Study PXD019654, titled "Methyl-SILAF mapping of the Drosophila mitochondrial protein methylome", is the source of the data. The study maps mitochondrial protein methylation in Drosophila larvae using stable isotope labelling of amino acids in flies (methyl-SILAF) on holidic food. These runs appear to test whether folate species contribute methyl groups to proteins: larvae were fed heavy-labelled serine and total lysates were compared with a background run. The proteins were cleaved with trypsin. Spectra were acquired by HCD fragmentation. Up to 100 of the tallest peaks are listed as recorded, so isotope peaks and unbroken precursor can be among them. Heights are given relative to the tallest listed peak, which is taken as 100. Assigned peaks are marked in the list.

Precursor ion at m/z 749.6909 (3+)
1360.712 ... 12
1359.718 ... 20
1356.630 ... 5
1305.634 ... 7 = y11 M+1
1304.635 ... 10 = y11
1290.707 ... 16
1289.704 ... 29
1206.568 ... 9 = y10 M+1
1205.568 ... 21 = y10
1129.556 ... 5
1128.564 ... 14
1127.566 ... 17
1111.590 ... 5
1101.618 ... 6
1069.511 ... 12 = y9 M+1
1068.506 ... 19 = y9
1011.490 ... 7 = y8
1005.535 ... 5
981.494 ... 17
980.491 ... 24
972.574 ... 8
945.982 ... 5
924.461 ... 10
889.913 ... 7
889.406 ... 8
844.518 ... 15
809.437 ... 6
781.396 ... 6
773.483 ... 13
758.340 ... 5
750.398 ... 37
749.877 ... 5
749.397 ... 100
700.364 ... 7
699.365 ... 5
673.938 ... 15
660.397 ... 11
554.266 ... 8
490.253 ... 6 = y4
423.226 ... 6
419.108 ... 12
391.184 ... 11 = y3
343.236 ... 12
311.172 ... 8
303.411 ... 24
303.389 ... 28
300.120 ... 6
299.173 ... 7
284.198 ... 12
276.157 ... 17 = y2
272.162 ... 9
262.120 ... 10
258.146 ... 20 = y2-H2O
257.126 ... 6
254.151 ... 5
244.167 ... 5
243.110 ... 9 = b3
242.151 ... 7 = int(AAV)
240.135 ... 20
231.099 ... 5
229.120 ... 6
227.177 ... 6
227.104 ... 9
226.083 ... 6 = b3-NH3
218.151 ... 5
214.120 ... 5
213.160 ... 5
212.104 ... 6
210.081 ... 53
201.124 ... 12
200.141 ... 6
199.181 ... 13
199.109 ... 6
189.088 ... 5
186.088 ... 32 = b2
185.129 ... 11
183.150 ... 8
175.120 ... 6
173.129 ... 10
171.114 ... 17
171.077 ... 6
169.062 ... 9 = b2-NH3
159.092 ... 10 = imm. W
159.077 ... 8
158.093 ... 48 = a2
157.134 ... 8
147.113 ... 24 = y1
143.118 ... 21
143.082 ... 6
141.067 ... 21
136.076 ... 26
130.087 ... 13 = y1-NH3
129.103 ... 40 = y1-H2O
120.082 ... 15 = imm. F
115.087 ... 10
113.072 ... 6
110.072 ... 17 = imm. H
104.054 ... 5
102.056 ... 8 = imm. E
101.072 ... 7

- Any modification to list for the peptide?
  No, there is none to report.

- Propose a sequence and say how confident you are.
  NAGTDNEAAVVHGSFTWVDEK (prob. 0.90)

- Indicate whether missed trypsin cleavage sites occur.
  There are none.